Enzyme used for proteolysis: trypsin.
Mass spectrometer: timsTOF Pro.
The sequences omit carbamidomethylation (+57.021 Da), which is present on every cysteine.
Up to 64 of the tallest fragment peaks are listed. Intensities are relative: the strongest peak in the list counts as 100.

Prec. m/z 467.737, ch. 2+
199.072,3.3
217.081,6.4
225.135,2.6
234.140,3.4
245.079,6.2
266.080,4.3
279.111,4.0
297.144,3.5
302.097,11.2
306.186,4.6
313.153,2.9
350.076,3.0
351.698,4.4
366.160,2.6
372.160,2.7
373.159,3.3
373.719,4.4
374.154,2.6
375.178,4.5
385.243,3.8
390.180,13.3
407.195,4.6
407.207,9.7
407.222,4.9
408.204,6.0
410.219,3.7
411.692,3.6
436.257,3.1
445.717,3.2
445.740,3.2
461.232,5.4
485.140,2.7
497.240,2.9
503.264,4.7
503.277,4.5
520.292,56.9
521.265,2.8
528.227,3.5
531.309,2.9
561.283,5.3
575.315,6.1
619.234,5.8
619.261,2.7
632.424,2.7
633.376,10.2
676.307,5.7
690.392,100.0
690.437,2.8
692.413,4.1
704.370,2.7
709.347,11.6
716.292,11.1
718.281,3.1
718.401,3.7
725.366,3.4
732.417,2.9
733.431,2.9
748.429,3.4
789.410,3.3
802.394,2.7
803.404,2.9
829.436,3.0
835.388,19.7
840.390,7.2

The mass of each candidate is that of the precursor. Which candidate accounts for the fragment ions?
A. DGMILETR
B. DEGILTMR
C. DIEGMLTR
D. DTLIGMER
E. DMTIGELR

Choose B, DEGILTMR. Series b and y, matched ions: 1 for A, 7 for B, 2 for C, 3 for D and 1 for E.

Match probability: 0.99
Fragment assignments: 217.081: a_2, 245.079: b_2, 302.097: b_3, 385.243: int GILT, 390.180: y_3-NH3, 407.207: y_3, 410.219: y_7 2+, 503.264: y_4-NH3, 520.292: y_4, 633.376: y_5, 690.392: y_6